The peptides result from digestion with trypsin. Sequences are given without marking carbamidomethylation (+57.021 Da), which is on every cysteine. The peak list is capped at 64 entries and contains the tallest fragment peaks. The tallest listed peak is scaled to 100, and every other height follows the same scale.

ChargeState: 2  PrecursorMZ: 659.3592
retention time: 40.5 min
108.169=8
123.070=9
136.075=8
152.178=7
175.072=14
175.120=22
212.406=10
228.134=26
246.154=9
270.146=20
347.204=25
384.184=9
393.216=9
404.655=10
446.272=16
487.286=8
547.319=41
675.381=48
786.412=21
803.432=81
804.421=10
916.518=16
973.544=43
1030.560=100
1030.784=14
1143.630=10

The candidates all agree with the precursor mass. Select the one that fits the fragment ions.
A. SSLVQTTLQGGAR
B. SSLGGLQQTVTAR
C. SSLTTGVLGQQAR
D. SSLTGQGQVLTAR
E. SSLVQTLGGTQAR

B

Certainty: high
Peak annotations:
mz,ion
175.120,y1
246.154,y2
347.204,y3
446.272,y4
547.319,y5
675.381,y6
803.432,y7
916.518,y8
973.544,y9
1030.560,y10
1143.630,y11
175.072,b2
786.412,y7-17
393.216,y7-18^2+
270.146,b3-18
384.184,b5-18
228.134,int(LGG)